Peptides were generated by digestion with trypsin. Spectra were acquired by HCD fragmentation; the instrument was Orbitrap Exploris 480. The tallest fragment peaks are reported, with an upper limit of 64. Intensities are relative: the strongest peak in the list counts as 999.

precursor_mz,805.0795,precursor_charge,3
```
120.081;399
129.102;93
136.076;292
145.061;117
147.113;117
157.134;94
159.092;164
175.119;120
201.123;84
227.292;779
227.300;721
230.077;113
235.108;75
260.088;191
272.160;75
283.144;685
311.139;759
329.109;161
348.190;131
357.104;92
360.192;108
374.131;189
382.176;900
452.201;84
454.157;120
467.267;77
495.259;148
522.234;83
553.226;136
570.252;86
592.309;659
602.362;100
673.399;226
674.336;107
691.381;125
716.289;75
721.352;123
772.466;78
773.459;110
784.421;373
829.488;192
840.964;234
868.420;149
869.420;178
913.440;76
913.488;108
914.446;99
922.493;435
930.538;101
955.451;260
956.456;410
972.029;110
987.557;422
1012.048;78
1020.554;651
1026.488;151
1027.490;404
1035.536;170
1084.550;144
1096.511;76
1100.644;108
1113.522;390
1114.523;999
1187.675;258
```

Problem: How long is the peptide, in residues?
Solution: 23 amino acid residues.

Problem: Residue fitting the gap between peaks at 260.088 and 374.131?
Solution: The peaks are 114.043 apart, matching asparagine (N) with residue mass 114.043.

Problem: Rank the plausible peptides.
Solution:
  SGDNPVYIWGHSLGTGVATNLVR: 99%

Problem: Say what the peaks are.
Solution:
* 1020.554 = y19++
* 922.493 = y17++
* 987.557 = y10+
* 784.421 = y15++
* 136.076 = imm(Y)
* 1187.675 = y12+
* 840.964 = y16++
* 673.399 = y6+
* 829.488 = y8+
* 260.088 = b3+
* 374.131 = b4+
* 159.092 = imm(W)
* 553.226 = b6-NH3+
* 691.381 = y14++
* 454.157 = b5-NH3+
* 175.119 = y1+
* 145.061 = b2+
* 972.029 = y18++
* 1100.644 = y11+
* 360.192 = int. PVY
* 913.488 = y17-H2O++
* 930.538 = y9+
* 602.362 = y5+
* 357.104 = b4-NH3+
* 570.252 = b6+
* 772.466 = y7+
* 1012.048 = y19-NH3++
* 716.289 = b7-NH3+
* 272.160 = int. LGT

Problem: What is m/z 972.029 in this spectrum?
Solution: m/z 972.029 is identified as y18++, representing the last 18 residues (VYIWGHSLGTGVATNLVR), charge 2+.

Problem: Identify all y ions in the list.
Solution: y1, y5, y6, y7, y8, y9, y10, y11, y12, y14, y15, y16, y17, y18 and y19.

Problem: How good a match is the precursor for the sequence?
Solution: Since the calculated m/z is 805.0801, the error works out to -0.8 ppm.

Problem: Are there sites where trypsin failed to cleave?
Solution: Count: 0.